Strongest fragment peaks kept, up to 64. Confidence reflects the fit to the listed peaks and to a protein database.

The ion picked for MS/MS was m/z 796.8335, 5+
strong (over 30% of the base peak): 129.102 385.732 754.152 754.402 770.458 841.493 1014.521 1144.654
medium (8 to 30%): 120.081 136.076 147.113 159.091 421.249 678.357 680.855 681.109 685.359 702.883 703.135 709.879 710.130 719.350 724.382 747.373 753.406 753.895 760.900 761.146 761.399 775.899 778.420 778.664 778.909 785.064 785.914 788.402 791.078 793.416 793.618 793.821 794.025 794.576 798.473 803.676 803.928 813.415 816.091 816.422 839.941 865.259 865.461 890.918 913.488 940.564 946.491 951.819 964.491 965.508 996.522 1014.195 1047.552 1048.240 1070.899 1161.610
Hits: {"KAAEVGQELSASHELKPIAQETQKYVGFVAPNLWIK": 0.90}
Calculated monoisotopic mass: 3979.1207 Da | Mass error: +2.6 ppm | Bonds covered: 10 of 35 | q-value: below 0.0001 | From protein: Uncharacterized protein (Amuc_1099, B2UR40) | Residues: 56-91 | Protein's organism: Akkermansia muciniphila | Precursor neutral mass: 3979.131 Da | Order not shown by the fragments: K1-E8, L9-E14, P17-Q23, K24-V26, G27-F28, P31-I35
Matched peaks: 147.113 y1 | 770.458 y6 | 385.732 y6++ | 841.493 y7 | 421.249 y7++ | 940.564 y8 | 1144.654 y10 | 813.415 b8 | 719.350 b14++ | 775.899 b15++ | 839.941 b16++ | 816.091 b23+++ | 1014.195 b28+++ | 1070.899 b30+++ | 129.102 y1-H2O | 120.081 imm. F | 136.076 imm. Y | 159.091 imm. W | 816.422 b23+++ isotope | 1014.521 b28+++ isotope

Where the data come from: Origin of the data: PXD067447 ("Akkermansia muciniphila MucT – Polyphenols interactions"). The sample was prepared from Akkermansia muciniphila ATCC BAA-835. The sample: strain: MucT (ATCC BAA-835); material: cells; medium: basal medium; treatment: vehicle control; time: 12 h. Peptides were produced with trypsin as the protease. For these measurements the instrument was Orbitrap Exploris 480 and fragmentation was done by HCD.